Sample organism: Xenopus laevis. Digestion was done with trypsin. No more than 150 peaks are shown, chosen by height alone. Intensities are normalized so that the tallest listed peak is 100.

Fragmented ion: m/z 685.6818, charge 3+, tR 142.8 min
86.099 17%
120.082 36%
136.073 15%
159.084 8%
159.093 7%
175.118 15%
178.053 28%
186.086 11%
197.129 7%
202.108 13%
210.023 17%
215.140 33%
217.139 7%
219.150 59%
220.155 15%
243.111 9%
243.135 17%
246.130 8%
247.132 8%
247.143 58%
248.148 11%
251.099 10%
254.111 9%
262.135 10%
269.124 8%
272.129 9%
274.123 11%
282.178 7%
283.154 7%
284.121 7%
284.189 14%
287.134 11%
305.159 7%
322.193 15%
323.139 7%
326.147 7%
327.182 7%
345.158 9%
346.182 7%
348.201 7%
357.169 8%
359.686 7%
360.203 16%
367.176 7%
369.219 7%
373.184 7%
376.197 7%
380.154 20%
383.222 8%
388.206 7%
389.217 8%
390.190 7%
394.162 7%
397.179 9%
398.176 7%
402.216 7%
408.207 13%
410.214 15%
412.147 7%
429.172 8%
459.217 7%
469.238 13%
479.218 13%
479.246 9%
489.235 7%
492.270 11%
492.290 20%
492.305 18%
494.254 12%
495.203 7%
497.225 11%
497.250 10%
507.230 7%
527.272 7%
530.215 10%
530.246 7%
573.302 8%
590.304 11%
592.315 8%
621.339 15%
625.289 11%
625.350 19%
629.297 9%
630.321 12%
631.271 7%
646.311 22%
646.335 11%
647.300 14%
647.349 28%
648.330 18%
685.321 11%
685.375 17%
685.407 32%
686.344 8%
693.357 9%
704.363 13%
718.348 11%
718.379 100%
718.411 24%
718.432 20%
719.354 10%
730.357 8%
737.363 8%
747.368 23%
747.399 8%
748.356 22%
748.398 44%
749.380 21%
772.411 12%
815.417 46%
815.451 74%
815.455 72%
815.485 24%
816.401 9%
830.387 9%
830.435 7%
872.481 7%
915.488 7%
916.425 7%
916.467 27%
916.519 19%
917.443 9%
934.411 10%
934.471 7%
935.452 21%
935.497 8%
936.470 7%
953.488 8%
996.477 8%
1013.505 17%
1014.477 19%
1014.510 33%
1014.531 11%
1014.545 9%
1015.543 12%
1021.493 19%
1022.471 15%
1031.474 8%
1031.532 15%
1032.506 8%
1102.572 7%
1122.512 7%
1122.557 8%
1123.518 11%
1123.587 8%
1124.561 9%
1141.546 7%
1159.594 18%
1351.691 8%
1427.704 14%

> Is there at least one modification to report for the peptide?
No modification to report.

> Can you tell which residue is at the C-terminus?
Arginine, R.

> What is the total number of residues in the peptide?
Length: 19 residues.

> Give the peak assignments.
ion	m/z
y1	175.118
y2	322.193
y4	492.290
y5	621.339
y6	718.379
y7	815.451
y8	916.467
y9	1031.532
y10	1102.572
y11	1159.594
b2	247.143
b3	410.214
b4	497.250
b9	953.488
y2-NH3	305.159
y9-H2O	1013.505
y9-NH3	1014.477
y11-H2O	1141.546
y14-H2O	1427.704
b4-H2O	479.218
b5-H2O	592.315
b6-H2O	693.357
b9-H2O	935.452
b9-NH3	936.470
b11-NH3	1122.512
a2	219.150
int GQG	243.111
int TGQ-H2O	269.124
int TGQ	287.134
int FYS	398.176
imm(L/I)	86.099
imm(F)	120.082
imm(Y)	136.073
a2 13C	220.155
b2 13C	248.148

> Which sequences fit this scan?
VFYSITGQGADTPPEGIFR (near certain)